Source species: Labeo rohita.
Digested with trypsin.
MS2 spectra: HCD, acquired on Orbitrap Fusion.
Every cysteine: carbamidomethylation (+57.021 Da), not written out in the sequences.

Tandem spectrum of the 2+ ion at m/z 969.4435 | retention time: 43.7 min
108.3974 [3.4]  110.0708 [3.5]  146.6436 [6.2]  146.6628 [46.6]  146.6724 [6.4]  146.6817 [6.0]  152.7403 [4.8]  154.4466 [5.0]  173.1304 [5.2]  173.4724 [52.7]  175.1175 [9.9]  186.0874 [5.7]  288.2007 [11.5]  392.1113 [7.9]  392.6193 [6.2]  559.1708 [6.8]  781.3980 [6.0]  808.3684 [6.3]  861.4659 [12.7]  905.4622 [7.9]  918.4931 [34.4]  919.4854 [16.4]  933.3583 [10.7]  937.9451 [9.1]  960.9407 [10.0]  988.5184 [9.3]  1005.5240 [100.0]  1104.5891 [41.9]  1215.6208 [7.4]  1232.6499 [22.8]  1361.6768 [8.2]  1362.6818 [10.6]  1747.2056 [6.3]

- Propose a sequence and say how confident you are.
  GGAEDM[Oxidation]EQVSGGTTNTVLR
How sure: 99%

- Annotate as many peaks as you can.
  [(1005.5240, "y10"), (1104.5891, "y11"), (918.4931, "y9"), (1232.6499, "y12"), (861.4659, "y8"), (288.2007, "y2"), (933.3583, "b9"), (175.1175, "y1"), (392.1113, "internal-EDM[Oxidation]"), (1215.6208, "y12-NH3"), (559.1708, "b6-H2O"), (186.0874, "b3")]